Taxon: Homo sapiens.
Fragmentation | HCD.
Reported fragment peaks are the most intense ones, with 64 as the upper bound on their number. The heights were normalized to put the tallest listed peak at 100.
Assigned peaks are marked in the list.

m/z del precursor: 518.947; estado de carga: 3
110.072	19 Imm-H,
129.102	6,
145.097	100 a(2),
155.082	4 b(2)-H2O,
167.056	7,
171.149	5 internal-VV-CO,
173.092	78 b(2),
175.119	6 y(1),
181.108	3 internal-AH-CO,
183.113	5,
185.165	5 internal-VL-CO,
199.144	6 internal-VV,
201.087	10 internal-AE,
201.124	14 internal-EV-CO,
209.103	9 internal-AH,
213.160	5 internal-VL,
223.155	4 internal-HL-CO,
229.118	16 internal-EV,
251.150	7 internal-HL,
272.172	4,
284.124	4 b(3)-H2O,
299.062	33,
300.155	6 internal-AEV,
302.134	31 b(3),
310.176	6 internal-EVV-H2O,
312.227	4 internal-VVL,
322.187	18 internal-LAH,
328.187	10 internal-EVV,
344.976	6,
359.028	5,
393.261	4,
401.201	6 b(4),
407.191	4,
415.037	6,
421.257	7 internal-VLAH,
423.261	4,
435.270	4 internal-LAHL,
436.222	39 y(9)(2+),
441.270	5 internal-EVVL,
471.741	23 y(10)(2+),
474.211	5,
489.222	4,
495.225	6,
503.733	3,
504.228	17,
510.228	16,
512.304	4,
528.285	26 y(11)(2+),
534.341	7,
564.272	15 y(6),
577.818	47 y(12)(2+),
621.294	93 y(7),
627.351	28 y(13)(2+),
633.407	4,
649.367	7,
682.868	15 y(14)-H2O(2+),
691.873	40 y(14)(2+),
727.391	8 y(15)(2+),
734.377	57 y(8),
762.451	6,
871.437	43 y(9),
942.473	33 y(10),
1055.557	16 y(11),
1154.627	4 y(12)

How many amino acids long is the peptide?
It has 16 residues.

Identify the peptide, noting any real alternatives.
#1 TAEVVLAHLGGGSTSR (prob. 0.99)

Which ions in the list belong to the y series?
y1, y6, y7, y8, y9, y10, y11, y12, y13, y14 and y15.